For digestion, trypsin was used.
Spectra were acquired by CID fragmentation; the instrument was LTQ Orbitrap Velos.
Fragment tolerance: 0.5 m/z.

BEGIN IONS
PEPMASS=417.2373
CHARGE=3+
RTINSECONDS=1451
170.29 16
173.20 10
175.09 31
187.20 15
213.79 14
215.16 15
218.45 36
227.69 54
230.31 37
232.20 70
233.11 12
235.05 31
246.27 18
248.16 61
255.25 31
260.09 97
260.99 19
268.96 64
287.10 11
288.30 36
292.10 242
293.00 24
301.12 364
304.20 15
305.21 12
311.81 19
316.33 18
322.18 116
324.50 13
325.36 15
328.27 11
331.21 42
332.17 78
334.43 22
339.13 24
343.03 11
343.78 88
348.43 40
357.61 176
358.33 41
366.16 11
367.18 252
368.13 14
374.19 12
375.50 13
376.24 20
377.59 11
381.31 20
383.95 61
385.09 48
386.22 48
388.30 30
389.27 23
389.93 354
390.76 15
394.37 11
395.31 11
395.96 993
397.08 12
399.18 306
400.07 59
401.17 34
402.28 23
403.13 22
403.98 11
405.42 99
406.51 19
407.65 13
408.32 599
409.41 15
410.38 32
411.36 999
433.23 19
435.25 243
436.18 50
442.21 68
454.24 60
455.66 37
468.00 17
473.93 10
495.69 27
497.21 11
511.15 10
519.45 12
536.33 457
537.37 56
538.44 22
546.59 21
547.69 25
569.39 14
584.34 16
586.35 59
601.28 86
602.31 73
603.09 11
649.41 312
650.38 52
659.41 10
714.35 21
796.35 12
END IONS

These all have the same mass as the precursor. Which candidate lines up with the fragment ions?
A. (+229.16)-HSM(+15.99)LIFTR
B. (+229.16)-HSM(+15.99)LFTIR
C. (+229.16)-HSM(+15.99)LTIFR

Best fit: C
Matched b and y ions by option: 16 for A, 18 for B and 20 for C.

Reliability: 99%
Assignments: y1+ (175.09) | y4-NH3++ or y4-H2O++ (260.09) | b3-H2O++ (292.10) | b3++ (301.12) | y2+ (322.18) | b4++ (357.61) | b1+ (367.18) | b1+ isotope (368.13) | y6++ or b5-H2O++ (399.18) | b5++ (408.32) | parent-H2O+++ (411.36) | y3+ (435.25) | y7++ (442.21) | b2+ (454.24) | y4+ (536.33) | y4+ isotope (537.37) | b3+ (601.28) | y5+ (649.41) | y5+ isotope (650.38) | b4+ (714.35)